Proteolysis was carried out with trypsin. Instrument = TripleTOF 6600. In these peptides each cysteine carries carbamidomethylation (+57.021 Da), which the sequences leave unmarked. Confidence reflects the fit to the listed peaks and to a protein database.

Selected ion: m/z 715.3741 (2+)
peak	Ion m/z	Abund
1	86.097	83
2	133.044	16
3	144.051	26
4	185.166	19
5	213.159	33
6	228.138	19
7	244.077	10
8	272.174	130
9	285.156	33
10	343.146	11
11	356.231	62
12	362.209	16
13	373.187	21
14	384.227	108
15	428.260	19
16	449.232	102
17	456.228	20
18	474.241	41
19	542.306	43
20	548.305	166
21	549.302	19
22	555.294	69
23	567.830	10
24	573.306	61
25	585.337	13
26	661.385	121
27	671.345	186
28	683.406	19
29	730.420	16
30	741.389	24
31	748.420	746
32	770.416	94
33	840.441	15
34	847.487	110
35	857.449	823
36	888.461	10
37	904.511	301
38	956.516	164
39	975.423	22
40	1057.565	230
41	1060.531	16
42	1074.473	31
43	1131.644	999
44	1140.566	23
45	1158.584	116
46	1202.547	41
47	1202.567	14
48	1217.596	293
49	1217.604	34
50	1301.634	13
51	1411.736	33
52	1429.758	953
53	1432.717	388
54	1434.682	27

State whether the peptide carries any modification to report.
No reportable modification.

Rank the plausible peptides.
VICTVSVENGVPR [0.99]

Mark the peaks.
86.097 imm(L/I); 133.044 imm(C(cam)); 185.166 a2; 213.159 b2; 272.174 y2; 373.187 b3; 428.260 y4; 456.228 b4-18; 474.241 b4; 542.306 y5; 555.294 b5-18; 573.306 b5; 671.345 y6; 741.389 b7-18; 770.416 y7; 857.449 y8; 888.461 b8; 956.516 y9; 1057.565 y10; 1140.566 b11-18; 1158.584 b11; 1217.596 y11; 1429.758 precursor

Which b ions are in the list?
b2, b3, b4, b5, b8 and b11.

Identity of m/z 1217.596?
The ion y11 gives the peak at m/z 1217.596; it corresponds to the last 11 residues (CTVSVENGVPR), charge 1+.

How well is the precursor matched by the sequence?
m/z (calc) = 715.3770; error = -4.1 ppm.